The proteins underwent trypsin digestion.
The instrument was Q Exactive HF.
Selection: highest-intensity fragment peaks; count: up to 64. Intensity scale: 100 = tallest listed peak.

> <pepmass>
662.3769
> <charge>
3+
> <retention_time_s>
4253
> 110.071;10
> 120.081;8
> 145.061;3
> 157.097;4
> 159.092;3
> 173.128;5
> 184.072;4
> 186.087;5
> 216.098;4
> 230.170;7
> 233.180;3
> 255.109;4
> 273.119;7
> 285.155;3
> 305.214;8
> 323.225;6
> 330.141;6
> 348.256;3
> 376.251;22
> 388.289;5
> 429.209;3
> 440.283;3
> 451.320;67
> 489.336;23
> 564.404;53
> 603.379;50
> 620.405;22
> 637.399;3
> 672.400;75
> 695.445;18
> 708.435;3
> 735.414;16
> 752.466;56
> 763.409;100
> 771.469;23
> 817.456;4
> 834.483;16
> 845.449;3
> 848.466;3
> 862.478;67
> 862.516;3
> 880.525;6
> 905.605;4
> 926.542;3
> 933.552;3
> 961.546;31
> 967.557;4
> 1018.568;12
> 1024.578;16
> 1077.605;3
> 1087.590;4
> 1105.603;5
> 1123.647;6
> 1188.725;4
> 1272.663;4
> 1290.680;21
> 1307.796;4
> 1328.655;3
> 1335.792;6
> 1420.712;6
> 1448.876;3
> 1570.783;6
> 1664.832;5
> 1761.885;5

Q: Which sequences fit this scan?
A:
  (tmtpro)-ALNC(cam)VVGSQGMLK(tmtpro) (confidence 99%)

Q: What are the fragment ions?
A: internal GS at 145.061, internal VG at 157.097, internal QG at 186.087, internal SQ at 216.098, internal GSQ-H2O at 255.109, internal GSQ at 273.119, intact tag at 305.214, internal GSQG at 330.141, a1 at 348.256, b1 at 376.251, y1 at 451.320, b2 at 489.336, y2 at 564.404, b3 at 603.379, y3 at 695.445, a4 at 735.414, y4 at 752.466, b4 at 763.409, a5 at 834.483, b5-NH3 at 845.449, b5 at 862.478, y5 at 880.525, a6 at 933.552, b6 at 961.546, y6 at 967.557, b7 at 1018.568, y7 at 1024.578, a8 at 1077.605, b8-H2O at 1087.590, b8 at 1105.603, y8 at 1123.647, b10-H2O at 1272.663, b10 at 1290.680

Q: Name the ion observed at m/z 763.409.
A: For m/z 763.409, the assignment is b4: the first 4 residues (ALNC), charge 1+.

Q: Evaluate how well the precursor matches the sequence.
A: Theoretical m/z 662.3771; mass error -0.3 ppm.

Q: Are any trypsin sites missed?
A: None present.